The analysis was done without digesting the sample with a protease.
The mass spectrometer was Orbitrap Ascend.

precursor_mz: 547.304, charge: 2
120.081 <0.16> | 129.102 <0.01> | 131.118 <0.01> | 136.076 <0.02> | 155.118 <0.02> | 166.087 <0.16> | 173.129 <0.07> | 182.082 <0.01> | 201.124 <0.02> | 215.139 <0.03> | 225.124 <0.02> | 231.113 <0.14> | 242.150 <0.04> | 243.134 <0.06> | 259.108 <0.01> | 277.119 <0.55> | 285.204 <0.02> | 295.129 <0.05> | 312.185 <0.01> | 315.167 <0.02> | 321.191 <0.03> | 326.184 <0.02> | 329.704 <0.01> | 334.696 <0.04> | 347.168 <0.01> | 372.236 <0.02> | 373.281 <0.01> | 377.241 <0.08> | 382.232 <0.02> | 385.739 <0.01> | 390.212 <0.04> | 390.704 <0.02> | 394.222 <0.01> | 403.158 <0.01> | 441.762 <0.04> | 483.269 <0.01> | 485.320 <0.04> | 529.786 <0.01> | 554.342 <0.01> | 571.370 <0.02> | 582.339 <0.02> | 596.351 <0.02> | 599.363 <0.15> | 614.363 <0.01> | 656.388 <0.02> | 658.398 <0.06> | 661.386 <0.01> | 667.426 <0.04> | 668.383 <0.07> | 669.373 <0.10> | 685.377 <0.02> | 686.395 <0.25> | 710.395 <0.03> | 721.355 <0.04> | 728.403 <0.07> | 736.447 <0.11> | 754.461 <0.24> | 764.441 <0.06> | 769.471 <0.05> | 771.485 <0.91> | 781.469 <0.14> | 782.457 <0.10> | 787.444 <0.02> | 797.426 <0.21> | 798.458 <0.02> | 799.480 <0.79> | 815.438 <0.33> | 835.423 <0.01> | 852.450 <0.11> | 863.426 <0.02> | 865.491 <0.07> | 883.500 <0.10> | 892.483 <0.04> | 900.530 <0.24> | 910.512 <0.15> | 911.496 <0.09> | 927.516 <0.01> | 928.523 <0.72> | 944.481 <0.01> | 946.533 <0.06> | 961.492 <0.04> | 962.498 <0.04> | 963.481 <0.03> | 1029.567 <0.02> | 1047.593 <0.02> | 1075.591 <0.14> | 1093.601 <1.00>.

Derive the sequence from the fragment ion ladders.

The 2+ precursor at m/z 547.304 corresponds to a neutral mass of 1092.593 Da.

We read the b series from the N-terminus, starting from a proton (1.007):
b2 285.204: +284.197 = a gap that could be K + R
b3 372.236: +87.032 = S
b4 485.320: +113.084 = L/I
b5 599.363: +114.043 = N
b6 686.395: +87.032 = S
b7 799.480: +113.085 = L/I
b8 928.523: +129.043 = E
How far from the last b ion to MH+ minus water? 147.07 = F

The steps fix [284.197 Da]SLNSLEF, where a mass stands for residues that they leave open. Read L as L or I.

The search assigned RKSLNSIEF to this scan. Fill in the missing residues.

284.197 Da is RK, whose residues add up to 284.196.
Total: 1092.593 Da calculated, 1092.593 Da from the precursor.

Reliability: 0.99
Fragment matches: 120.081: imm F | 166.087: y1 | 173.129: SL-CO internal | 201.124: SL internal | 215.139: IE-CO internal | 225.124: IE-H2O internal | 243.134: IE internal | 277.119: y2-H2O | 285.204: b2 | 295.129: y2 | 315.167: SLN internal | 334.696: b6-H2O++ | 372.236: b3 | 485.320: b4 | 571.370: a5 | 582.339: b5-NH3 | 599.363: b5 | 658.398: a6 | 668.383: b6-H2O | 669.373: b6-NH3 | 686.395: b6 | 771.485: a7 | 781.469: b7-H2O | 782.457: b7-NH3 | 799.480: b7 | 900.530: a8 | 910.512: b8-H2O | 911.496: b8-NH3 | 928.523: b8 | 1093.601: prec